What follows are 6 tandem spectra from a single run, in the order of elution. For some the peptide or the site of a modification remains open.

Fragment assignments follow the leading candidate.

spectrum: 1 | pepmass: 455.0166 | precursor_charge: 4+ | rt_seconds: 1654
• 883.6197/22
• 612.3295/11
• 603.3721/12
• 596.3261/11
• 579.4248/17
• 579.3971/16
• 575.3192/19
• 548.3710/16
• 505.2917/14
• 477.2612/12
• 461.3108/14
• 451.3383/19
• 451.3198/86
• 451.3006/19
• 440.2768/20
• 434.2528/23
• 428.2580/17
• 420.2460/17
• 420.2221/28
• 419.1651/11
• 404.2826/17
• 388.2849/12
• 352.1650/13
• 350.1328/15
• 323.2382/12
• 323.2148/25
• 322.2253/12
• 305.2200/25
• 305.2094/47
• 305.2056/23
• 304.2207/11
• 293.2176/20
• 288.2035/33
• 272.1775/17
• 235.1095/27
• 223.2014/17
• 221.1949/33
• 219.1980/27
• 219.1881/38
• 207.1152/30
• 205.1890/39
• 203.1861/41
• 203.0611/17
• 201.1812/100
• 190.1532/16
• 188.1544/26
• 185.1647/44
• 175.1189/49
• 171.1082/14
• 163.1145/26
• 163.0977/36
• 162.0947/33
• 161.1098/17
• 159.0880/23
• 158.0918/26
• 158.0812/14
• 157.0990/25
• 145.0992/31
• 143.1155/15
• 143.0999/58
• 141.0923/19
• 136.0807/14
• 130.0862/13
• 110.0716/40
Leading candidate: unidentified

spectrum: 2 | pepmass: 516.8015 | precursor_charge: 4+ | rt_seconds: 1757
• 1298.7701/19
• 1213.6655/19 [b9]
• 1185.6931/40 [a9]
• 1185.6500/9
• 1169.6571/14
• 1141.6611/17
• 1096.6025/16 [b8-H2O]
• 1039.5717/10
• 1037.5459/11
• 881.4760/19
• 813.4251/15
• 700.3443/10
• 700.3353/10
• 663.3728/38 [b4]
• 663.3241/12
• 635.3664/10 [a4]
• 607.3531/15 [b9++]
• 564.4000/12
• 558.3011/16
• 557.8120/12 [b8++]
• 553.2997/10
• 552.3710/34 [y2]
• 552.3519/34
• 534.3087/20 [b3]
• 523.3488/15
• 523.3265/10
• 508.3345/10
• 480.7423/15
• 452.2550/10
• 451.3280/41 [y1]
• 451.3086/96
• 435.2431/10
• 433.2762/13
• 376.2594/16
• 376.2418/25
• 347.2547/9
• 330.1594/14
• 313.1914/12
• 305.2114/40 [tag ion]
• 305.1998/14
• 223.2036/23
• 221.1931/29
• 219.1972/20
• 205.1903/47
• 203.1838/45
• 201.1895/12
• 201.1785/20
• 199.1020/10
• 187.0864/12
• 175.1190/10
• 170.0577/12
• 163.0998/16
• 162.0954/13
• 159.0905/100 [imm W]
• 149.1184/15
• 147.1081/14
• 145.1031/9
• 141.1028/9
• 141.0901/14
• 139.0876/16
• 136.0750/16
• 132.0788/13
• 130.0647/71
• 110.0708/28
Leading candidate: (+304.21)-ATGEPRPTVIWTK(+304.21)
Match confidence: 30%

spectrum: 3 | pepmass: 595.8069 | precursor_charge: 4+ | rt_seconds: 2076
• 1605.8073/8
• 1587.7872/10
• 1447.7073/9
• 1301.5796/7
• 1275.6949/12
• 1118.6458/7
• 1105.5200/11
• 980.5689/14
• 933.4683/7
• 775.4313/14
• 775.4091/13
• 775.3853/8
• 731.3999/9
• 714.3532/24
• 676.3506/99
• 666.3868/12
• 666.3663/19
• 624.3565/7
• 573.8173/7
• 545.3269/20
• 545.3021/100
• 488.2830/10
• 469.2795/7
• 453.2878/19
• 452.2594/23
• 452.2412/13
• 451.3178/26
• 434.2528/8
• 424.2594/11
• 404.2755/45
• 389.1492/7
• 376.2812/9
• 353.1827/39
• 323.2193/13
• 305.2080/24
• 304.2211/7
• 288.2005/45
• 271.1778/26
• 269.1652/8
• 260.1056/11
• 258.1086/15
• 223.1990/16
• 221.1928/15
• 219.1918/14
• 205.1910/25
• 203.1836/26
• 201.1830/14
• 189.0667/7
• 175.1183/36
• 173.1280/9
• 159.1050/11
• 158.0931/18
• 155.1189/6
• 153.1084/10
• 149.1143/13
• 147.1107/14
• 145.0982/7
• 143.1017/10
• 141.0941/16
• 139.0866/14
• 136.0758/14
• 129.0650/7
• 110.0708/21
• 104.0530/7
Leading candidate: no confident match

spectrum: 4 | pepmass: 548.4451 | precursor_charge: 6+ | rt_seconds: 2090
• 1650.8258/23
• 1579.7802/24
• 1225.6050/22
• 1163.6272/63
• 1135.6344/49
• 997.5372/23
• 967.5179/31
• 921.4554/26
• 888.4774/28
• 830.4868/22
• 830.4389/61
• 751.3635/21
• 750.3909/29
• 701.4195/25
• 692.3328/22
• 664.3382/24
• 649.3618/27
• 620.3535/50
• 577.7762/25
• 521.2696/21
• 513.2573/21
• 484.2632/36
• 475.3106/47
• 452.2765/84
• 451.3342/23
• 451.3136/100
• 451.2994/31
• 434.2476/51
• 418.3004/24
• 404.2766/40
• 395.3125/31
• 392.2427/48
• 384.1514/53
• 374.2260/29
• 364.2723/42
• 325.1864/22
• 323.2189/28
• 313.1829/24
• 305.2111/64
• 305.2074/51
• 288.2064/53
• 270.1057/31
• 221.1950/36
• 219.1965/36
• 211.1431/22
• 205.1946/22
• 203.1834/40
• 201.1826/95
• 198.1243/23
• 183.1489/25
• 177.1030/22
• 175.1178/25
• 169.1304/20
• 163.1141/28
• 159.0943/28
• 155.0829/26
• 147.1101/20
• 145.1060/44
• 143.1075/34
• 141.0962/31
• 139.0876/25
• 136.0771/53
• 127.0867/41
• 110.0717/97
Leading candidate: unassigned

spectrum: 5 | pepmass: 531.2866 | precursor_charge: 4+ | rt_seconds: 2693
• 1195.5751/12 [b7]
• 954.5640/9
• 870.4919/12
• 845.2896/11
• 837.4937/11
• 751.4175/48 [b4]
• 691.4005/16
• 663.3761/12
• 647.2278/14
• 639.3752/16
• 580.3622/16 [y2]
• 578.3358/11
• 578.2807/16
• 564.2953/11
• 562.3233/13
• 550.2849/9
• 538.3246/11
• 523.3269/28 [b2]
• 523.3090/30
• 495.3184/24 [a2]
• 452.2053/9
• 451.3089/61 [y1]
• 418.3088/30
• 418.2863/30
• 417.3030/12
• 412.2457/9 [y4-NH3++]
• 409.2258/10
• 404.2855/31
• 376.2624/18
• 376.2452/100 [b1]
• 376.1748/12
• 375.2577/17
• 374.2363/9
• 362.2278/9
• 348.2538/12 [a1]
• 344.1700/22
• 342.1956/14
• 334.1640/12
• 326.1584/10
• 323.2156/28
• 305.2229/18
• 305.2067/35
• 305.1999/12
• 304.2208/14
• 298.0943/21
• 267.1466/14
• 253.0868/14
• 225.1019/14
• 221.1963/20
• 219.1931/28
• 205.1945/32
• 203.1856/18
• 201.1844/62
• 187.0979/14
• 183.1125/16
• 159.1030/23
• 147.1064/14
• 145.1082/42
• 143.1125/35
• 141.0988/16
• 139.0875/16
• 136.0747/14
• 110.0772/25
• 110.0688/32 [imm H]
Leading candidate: (+304.21)-AFLDFC(+57.02)HSFLEK(+304.21)
Match confidence: 55%

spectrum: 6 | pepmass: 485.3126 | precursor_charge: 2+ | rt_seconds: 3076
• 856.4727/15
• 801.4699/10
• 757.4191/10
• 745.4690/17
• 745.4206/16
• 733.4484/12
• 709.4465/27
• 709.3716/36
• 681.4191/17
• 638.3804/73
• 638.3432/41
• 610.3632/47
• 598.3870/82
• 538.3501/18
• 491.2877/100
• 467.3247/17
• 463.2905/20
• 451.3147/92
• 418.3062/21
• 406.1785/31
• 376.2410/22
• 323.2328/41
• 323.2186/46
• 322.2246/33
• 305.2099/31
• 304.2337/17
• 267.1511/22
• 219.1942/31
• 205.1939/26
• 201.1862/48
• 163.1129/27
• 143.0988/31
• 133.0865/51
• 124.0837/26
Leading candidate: no peptide assigned

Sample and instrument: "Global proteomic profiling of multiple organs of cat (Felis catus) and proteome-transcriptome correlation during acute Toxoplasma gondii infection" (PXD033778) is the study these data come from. This sample is of Felis catus origin. Recorded for this sample: time: 7 days post-infection. The protease here was trypsin. Data acquired on TripleTOF 5600.